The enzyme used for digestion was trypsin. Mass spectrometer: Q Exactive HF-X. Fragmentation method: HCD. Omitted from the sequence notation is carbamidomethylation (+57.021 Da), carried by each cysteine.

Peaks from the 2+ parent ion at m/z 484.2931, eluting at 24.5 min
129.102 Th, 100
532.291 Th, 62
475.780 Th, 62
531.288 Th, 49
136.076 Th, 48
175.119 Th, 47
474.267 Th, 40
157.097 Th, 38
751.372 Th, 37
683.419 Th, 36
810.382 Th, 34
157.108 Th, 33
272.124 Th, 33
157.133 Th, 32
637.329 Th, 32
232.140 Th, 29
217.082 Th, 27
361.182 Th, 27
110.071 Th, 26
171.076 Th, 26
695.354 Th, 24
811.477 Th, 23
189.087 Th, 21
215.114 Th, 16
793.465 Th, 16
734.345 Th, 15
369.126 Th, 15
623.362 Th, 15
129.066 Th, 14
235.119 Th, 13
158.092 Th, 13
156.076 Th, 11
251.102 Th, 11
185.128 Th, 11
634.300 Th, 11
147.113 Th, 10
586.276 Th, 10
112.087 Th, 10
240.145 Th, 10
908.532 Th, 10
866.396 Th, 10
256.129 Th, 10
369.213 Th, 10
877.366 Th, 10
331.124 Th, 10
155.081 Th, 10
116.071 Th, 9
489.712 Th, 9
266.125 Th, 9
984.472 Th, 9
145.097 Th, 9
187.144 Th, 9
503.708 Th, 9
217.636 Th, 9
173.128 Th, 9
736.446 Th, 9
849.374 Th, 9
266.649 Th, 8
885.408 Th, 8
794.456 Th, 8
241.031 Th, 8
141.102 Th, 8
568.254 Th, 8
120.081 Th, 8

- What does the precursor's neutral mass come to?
  966.572 Da; that is (m/z − 1.00728) times 2.

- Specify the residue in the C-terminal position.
  Arginine, i.e. R.

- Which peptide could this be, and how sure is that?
  RQPGIAIGR
P(correct): 99%
Next best: none in contention

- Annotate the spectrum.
  112.087 immonium R-NH3; 157.108 y1-H2O; 158.092 y1-NH3; 175.119 y1; 215.114 y2-NH3; 232.140 y2; 475.780 prec-NH3++; 623.362 b6; 683.419 y7; 736.446 b7; 793.465 b8; 794.456 y8-NH3; 811.477 y8
Probably mixed in: TDNYIEGR [z=2] - 217.082 b2; 331.124 b3; 361.182 y3; 474.267 y4; 637.329 y5; 751.372 y6; 866.396 y7